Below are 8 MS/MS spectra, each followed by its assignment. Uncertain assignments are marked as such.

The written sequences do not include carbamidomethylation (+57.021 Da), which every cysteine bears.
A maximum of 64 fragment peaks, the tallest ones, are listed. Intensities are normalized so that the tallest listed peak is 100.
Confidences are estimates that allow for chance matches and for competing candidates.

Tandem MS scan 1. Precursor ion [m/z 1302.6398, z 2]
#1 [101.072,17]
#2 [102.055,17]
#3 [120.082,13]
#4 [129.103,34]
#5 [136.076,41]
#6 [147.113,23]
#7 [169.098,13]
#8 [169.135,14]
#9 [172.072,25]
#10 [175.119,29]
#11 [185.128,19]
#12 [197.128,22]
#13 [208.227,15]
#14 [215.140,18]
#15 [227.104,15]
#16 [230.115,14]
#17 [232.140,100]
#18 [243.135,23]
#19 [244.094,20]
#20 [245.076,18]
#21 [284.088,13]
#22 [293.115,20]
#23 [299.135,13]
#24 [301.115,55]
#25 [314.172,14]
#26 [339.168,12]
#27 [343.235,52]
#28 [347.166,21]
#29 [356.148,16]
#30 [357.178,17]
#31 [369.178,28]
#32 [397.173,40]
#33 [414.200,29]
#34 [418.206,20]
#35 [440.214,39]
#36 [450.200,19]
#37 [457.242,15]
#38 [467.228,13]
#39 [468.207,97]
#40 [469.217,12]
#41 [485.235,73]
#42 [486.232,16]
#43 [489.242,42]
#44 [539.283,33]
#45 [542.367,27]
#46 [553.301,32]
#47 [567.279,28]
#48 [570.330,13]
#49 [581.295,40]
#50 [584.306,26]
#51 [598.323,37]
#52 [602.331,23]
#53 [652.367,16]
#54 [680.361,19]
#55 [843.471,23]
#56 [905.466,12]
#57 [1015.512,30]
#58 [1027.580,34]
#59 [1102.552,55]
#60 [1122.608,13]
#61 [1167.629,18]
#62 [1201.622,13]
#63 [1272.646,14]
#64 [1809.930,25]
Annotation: y1 +K = 147.11; y3 +PV = 343.24; y5 +AK = 542.37; y10 = 1027.58; b2 +GN = 172.07; b3 +E = 301.12; b4 +L = 414.20; b5 +A = 485.24; b6 +I = 598.32; y1-H2O = 129.10; y18-H3PO4 = 1809.93; b3-NH3 = 284.09; b4-NH3 = 397.17; b5-H2O = 467.23; b5-NH3 = 468.21; b6-NH3 = 581.30; b7-NH3 = 680.36; a5 = 457.24; a6 = 570.33; int. VP-CO = 169.14; int. LA = 185.13; int. VP = 197.13; int. EL-CO = 215.14; int. PE = 227.10; int. EL = 243.14; int. NE = 244.09; int. ELA = 314.17; int. NEL-H2O = 339.17; int. PEE = 356.15; int. NEL = 357.18; imm(E) = 102.06; b5-NH3 isotope = 469.22; b5 isotope = 486.23
Top hit: GNELAIVPEESSIAS(ph)PSSVDAKPVK (prob. 90%)
PTMs: phosphorylation on S15

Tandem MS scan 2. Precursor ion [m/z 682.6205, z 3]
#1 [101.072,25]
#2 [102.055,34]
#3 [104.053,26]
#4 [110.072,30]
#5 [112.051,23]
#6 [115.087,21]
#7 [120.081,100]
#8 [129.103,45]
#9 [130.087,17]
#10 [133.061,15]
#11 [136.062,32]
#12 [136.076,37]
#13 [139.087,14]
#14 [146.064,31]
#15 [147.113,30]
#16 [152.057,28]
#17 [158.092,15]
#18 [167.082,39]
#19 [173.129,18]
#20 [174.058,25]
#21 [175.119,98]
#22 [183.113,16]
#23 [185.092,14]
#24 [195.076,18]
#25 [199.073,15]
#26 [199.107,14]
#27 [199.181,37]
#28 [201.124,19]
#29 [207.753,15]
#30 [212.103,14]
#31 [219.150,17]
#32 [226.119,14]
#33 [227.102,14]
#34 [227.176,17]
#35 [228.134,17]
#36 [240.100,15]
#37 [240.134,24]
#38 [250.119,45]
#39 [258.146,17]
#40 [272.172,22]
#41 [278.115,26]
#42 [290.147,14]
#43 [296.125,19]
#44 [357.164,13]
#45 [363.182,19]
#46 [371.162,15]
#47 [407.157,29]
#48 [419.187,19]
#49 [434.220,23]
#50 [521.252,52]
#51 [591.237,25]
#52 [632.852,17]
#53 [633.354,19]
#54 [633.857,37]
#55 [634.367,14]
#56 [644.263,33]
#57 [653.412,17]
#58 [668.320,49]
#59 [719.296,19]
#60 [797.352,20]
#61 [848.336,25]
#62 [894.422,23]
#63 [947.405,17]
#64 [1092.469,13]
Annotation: y1 +R = 175.12; y2 +D = 290.15; y3 +E = 419.19; y5 +GD = 591.24; y5++ = 296.13; y6 +Q = 719.30; y7 +E = 848.34; y8 +V = 947.41; y1-NH3 = 158.09; b2-H2O = 199.07; b6-H3PO4 = 644.26; b7-H3PO4++ = 371.16; imm(Q) = 101.07; imm(E) = 102.06; imm(F) = 120.08
Top hit: TDRSDS(ph)PLFVEQGDEDR (prob. 75%) / TDRS(ph)DSPLFVEQGDEDR (prob. 10%) / T(ph)DRSDSPLFVEQGDEDR (prob. 10%)
Localization is not certain.

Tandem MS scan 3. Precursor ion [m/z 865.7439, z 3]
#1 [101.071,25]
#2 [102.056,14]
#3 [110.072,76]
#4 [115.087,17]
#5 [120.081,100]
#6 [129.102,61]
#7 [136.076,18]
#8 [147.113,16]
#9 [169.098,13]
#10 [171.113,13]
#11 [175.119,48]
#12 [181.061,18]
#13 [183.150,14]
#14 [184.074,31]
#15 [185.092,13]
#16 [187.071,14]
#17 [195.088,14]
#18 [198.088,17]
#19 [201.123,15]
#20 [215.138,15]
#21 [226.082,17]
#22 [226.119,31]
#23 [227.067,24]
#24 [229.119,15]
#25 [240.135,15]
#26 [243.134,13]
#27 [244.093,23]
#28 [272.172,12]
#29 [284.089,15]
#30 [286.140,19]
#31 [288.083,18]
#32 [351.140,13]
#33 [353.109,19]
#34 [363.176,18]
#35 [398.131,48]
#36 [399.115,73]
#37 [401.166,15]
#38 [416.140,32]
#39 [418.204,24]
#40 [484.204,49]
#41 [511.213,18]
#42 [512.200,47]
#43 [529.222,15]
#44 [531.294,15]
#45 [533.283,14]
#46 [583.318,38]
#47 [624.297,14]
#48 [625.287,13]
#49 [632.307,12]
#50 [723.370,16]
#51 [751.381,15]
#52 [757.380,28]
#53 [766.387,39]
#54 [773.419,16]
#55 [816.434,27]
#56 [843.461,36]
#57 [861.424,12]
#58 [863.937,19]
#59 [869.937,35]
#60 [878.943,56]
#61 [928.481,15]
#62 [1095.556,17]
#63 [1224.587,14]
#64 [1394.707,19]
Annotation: y1 +R = 175.12; b2 +QD = 244.09; b4 +GD = 416.14; b5 +I = 529.22; y4-H3PO4 = 418.20; y5-H3PO4 = 531.29; y6-NH3++ = 363.18; y7-H3PO4 = 773.42; y10-H3PO4 = 1095.56; y11-H3PO4 = 1224.59; y13-H3PO4 = 1394.71; y14-H3PO4++ = 766.39; y16-H3PO4++ = 878.94; y17-H3PO4++ = 928.48; b2-H2O = 226.08; b2-NH3 = 227.07; b3-NH3 = 284.09; b4-H2O = 398.13; b4-NH3 = 399.12; b5-H2O = 511.21; b5-NH3 = 512.20; b6-H2O = 624.30; b6-NH3 = 625.29; b7-H2O = 723.37; a1 = 101.07; int. GI = 171.11; int. EG = 187.07; int. HG = 195.09; int. DI-CO = 201.12; int. IE-CO = 215.14; int. PQ = 226.12; int. DI = 229.12; int. IE = 243.13; int. GDI = 286.14; int. DGD = 288.08; int. DGDI = 401.17; int. PQHGI = 533.28; imm(E) = 102.06; imm(H) = 110.07
Top hit: QDGDIIVPQHGIEGHQELLS(ph)SSR (prob. 40%) / QDGDIIVPQHGIEGHQELLSSS(ph)R (prob. 35%) / QDGDIIVPQHGIEGHQELLSS(ph)SR (prob. 25%)
Localization is not certain.

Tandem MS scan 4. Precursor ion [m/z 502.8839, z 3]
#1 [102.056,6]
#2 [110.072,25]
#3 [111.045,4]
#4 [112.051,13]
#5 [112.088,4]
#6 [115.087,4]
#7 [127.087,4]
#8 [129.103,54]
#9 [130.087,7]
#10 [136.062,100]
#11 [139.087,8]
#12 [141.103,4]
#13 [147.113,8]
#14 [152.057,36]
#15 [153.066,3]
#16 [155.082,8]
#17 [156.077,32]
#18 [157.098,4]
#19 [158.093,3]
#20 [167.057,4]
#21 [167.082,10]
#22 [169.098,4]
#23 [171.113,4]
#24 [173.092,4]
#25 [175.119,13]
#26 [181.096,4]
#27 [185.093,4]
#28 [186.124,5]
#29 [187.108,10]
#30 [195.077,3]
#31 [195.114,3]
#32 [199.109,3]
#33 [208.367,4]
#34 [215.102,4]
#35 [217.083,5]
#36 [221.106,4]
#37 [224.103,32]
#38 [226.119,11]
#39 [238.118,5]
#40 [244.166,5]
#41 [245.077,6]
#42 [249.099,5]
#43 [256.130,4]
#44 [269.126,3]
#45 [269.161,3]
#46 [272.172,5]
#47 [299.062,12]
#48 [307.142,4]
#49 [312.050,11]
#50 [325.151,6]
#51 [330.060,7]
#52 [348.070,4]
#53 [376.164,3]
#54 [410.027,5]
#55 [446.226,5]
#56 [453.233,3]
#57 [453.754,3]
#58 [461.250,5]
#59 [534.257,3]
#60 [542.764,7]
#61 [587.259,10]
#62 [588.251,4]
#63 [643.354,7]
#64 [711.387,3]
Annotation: none made
Top hit: not identified

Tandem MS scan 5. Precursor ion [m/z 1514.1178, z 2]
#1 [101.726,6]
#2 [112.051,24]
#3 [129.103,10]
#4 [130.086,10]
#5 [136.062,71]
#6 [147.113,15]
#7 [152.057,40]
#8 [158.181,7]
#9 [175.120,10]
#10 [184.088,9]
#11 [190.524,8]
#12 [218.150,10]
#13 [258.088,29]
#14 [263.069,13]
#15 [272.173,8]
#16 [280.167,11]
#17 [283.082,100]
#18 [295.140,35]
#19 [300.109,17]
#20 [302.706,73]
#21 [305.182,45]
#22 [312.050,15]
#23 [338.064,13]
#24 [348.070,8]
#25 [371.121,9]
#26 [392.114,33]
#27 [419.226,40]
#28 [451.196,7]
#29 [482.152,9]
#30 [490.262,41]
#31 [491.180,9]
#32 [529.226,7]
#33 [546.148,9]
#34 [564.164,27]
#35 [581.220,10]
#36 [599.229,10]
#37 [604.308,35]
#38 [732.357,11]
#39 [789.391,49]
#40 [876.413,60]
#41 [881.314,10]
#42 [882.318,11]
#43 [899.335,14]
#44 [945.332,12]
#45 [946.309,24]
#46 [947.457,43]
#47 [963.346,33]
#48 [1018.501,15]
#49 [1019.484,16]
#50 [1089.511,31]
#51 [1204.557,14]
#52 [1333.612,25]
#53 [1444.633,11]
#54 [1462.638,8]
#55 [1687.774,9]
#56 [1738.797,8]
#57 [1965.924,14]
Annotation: y1 +K = 147.11; y2 +A = 218.15; y3 +S = 305.18; y4 +N = 419.23; y5 +A = 490.26; y6 +N = 604.31; y8 +GA = 732.36; y9 +G = 789.39; y10 +S = 876.41; y11 +A = 947.46; y12 +A = 1018.50; y13 +A = 1089.51; y14 +D = 1204.56; y15 +E = 1333.61; b5 = 564.16; b9 = 963.35; y1-H2O = 129.10; y1-NH3 = 130.09; y16-NH3 = 1444.63; y21-H3PO4 = 1965.92; b4-CH4SO = 371.12; b5-H2O = 546.15; b6-CH4SO = 599.23; b9-CH4SO = 899.34; b9-H2O = 945.33; b9-NH3 = 946.31; int. DM(ox) = 263.07; int. DM(ox)E = 392.11; int. DM(ox)EV = 491.18
Top hit: GDDM(ox)EVDNAPLS(ph)PQQEDAAASGGANANSAK selected as M+1 (prob. 80%) / GDDM(ox)EVDNAPLS(ph)PQQ(deam)EDAAASGGANANSAK (prob. 20%)
A deamidated peptide is hard to tell from a heavier isotope of the unmodified one.

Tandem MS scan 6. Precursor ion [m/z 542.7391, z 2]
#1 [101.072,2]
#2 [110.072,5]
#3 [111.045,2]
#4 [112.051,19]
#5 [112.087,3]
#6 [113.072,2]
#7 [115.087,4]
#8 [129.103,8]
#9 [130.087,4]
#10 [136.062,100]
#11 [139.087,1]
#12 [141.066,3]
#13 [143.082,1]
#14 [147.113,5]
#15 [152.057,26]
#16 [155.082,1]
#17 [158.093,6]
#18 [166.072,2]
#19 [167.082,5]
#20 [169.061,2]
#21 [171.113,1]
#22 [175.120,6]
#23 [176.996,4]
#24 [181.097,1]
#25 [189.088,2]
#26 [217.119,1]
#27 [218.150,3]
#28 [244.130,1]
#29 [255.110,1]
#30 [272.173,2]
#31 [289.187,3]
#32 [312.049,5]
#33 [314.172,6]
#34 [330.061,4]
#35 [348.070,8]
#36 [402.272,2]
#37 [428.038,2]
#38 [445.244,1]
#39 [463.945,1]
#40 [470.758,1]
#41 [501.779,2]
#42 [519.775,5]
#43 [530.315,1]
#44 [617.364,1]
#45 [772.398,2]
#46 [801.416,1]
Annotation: none made
Top hit: unassigned

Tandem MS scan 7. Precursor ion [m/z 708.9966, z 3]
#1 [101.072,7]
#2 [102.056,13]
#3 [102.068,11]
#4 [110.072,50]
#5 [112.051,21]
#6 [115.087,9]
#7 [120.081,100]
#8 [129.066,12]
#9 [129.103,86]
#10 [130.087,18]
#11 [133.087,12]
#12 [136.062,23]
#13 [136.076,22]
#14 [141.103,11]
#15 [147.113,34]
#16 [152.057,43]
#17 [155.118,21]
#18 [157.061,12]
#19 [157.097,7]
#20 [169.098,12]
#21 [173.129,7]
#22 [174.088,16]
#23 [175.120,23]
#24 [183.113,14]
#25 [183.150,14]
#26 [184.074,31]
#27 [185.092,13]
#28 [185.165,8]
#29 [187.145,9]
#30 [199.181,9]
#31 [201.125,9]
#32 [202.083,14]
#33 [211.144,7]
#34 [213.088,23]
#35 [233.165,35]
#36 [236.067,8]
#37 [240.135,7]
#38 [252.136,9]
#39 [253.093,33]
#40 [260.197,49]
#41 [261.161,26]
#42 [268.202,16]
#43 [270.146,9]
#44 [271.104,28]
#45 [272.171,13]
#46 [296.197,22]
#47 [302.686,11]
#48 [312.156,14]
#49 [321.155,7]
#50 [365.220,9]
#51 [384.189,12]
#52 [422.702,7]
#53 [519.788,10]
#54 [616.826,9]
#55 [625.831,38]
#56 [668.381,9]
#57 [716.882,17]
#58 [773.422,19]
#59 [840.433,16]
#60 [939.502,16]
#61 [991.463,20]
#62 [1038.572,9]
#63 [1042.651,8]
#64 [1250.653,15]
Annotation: y1 +K = 147.11; y2 +L = 260.20; y5 +RHD = 668.38; y7 +GD = 840.43; y8 +V = 939.50; y9 +V = 1038.57; y9++ = 519.79; y11 +PD = 1250.65; y11++ = 625.83; b2 +NS = 202.08; y1-H2O = 129.10; y1-NH3 = 130.09; y11-H2O++ = 616.83; y13-H3PO4++ = 716.88; y14-H3PO4++ = 773.42; b2-H2O = 184.07; b3-H3PO4 = 271.10; b4-H3PO4 = 384.19; a2 = 174.09; int. PDV = 312.16; imm(H) = 110.07
Top hit: NSS(ph)LLS(ph)LPDVVGDRHDLK (prob. 80%) / NS(ph)SLLS(ph)LPDVVGDRHDLK (prob. 20%)
Localization is not certain.

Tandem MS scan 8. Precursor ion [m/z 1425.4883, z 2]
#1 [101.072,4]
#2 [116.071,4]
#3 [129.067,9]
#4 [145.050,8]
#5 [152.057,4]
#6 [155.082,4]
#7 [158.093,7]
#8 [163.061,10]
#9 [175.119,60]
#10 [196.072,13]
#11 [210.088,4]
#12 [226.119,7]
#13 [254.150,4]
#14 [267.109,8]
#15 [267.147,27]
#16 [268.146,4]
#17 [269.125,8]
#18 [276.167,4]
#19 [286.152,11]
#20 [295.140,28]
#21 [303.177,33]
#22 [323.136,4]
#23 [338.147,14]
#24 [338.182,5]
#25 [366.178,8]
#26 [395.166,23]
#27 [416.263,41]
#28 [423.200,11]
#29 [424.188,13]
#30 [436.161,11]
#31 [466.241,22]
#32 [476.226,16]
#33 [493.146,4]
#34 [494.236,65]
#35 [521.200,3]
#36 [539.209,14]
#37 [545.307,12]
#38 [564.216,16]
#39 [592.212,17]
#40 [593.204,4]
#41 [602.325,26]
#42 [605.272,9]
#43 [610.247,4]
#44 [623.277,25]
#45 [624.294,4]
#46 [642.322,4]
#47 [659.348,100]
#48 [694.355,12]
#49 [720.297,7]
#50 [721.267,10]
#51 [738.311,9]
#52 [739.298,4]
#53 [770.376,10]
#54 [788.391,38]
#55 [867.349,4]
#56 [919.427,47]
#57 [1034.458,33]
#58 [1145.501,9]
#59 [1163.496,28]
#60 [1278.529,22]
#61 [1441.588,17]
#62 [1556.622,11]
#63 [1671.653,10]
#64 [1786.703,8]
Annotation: y1 +R = 175.12; y2 +Q = 303.18; y3 +L = 416.26; y4 +E = 545.31; y5 +G = 602.33; y6 +G = 659.35; y7 +E = 788.39; y8 +M = 919.43; y9 +D = 1034.46; y10 +E = 1163.50; y11 +D = 1278.53; y12 +Y = 1441.59; y13 +D = 1556.62; y14 +D = 1671.65; b2 +GA = 129.07; y1-NH3 = 158.09; y2-NH3 = 286.15; y6-NH3 = 642.32; y7-H2O = 770.38; y10-H2O = 1145.50; b4-H3PO4 = 269.13; b6-H3PO4 = 493.15; b7-H3PO4 = 592.21; a2 = 101.07
Top hit: GAAS(ph)S(ph)GVEDEDDDYDEDMEGGELQR selected as M+1 (prob. 99%)
PTMs: phosphorylation on S4 and phosphorylation on S5

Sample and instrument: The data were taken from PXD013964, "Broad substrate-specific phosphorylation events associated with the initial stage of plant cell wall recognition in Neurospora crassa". The analysed material came from Neurospora crassa. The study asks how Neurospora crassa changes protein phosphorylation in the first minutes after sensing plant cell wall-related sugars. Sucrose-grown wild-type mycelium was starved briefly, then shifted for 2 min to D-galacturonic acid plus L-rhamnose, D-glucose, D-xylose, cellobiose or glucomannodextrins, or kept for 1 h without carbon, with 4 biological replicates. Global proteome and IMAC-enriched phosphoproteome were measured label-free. Acquired on Q Exactive.